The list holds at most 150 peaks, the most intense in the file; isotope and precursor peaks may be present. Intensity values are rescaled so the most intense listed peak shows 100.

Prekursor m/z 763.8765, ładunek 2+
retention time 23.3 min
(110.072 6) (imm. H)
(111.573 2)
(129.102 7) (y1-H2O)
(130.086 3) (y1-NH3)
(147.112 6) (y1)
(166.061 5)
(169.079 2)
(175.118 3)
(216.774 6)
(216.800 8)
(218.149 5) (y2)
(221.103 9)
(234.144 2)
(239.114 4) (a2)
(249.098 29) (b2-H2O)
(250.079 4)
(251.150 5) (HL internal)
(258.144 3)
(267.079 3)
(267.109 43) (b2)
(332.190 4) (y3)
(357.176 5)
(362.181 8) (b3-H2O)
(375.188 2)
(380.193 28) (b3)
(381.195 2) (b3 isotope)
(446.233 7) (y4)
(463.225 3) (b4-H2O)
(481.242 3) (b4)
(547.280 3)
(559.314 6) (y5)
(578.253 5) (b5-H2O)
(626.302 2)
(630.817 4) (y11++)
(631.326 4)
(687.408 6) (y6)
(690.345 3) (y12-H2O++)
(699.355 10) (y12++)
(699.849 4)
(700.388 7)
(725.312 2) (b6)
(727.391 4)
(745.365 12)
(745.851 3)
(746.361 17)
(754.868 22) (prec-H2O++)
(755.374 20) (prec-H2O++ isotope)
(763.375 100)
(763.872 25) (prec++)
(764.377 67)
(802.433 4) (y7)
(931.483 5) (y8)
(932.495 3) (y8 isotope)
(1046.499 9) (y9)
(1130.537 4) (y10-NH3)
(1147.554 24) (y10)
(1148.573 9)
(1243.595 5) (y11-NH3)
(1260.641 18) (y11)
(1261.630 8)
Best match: EHLTDEDKLNNAK (confident)
Modified residues: none; Chemical formula: C63H103N19O25; Calculated mass: 1525.7372 Da; Explained intensity: 53%; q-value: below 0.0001; From protein: Plastin-1 (Pls1, Q3V0K9); Species: Mus musculus; Residues the ladder does not order: none

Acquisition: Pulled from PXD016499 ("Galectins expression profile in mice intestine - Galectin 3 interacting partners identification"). Sample source (organism): Mus musculus. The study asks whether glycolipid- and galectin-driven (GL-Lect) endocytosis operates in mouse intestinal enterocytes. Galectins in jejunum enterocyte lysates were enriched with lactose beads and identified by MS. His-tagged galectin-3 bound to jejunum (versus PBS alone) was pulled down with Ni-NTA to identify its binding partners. Sample conditions: strain: C57BL/6; material: jejunum enterocytes. Proteolytic enzyme: trypsin. Fragmentation was done with HCD.